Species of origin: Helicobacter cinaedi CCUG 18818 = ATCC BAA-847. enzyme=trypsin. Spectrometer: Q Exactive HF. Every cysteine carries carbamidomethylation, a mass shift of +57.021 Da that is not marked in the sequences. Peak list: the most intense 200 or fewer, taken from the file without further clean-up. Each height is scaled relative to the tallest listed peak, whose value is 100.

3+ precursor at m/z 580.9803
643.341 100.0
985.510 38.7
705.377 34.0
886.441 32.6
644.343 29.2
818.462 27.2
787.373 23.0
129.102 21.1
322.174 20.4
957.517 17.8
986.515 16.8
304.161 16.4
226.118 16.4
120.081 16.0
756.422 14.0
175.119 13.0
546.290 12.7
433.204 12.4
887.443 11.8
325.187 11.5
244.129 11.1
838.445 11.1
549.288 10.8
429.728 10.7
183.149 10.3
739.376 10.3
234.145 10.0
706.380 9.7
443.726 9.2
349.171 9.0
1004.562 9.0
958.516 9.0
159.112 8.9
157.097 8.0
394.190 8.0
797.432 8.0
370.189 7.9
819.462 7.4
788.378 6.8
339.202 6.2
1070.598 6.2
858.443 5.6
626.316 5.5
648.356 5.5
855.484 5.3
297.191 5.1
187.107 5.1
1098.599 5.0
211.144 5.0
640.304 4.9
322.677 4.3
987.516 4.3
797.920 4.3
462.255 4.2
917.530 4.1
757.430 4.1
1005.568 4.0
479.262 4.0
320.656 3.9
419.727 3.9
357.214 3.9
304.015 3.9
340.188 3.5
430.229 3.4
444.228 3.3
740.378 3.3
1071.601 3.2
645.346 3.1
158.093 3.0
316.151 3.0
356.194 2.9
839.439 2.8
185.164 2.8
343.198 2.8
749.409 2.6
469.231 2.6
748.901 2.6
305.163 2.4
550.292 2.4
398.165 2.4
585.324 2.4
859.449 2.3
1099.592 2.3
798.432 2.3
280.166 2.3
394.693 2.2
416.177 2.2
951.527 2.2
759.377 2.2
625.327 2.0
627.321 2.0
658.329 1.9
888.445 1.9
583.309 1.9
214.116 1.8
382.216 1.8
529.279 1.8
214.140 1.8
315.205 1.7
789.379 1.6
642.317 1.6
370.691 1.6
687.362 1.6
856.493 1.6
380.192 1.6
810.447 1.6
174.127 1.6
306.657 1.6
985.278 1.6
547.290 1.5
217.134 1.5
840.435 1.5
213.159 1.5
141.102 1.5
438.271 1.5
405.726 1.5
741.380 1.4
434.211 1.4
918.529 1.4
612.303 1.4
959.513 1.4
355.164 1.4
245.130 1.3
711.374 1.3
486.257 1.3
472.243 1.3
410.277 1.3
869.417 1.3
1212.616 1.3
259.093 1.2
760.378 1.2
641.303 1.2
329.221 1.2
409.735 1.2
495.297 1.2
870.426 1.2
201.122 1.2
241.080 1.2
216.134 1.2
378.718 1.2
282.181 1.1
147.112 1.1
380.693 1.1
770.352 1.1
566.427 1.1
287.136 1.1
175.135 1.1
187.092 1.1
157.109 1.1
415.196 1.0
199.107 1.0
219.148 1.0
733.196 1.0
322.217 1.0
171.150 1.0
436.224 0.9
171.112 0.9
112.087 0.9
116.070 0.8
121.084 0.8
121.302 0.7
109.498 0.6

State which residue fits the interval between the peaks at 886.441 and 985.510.
The two peaks differ by 99.069; this matches valine (V), residue mass 99.068.

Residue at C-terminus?
R, arginine.

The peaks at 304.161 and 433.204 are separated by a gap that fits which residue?
Between the peaks lies a gap of 129.043, matching glutamate (E), for which the residue mass is 129.043.

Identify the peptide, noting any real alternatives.
FPQREEVVIPIEER, 99%

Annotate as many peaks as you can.
R-NH3 immonium 112.09; F immonium 120.08; F immonium M+1 121.08; y1-H2O 157.11; y1-NH3 158.09; y1 175.12; internal IP-CO 183.15; internal VI-CO 185.16; internal IP 211.14; internal VI 213.16; a2 217.13; internal PQ 226.12; internal EE-H2O 241.08; internal EE 259.09; y2-NH3 287.14; y2 304.16; y2 M+1 305.16; y5++ 322.17; y5++ M+1 322.68; internal PIE 340.19; y6++ 378.72; b6++ 394.19; b6++ M+1 394.69; y3-H2O 415.20; y3-NH3 416.18; y3 433.20; y3 M+1 434.21; b7++ 443.73; b7++ M+1 444.23; internal PIEE 469.23; y4 546.29; y4 M+1 547.29; y5-H2O 625.33; y5-NH3 626.32; y5-NH3 M+1 627.32; internal PQREE 640.30; internal PQREE M+1 641.30; y5 643.34; y5 M+1 644.34; y5 M+2 645.35; b5 658.33; internal PQREEV 739.38; internal PQREEV M+1 740.38; internal PQREEV M+2 741.38; y12++ 748.90; y6 756.42; y6 M+1 757.43; a6 759.38; a6 M+1 760.38; b6-NH3 770.35; b6 787.37; b6 M+1 788.38; b6 M+2 789.38; y13++ 797.43; a7 858.44; a7 M+1 859.45; b7-NH3 869.42; b7-NH3 M+1 870.43; b7 886.44; b7 M+1 887.44; b7 M+2 888.45; a8 957.52; a8 M+1 958.52; a8 M+2 959.51; b8 985.51; b8 M+1 986.52; b8 M+2 987.52; a9 1070.60; a9 M+1 1071.60; b9 1098.60

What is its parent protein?
Small ribosomal subunit protein uS4 (rpsD, A0AAI8QGD9), residues 187 to 200.

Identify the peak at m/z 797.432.
It is y13++ at m/z 797.432: the last 13 residues (PQREEVVIPIEER), charge 2+.

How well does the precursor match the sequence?
m/z (calc) = 580.9808; error = -0.9 ppm.

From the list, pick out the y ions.
y1, y2, y3, y4, y5, y6, y12 and y13.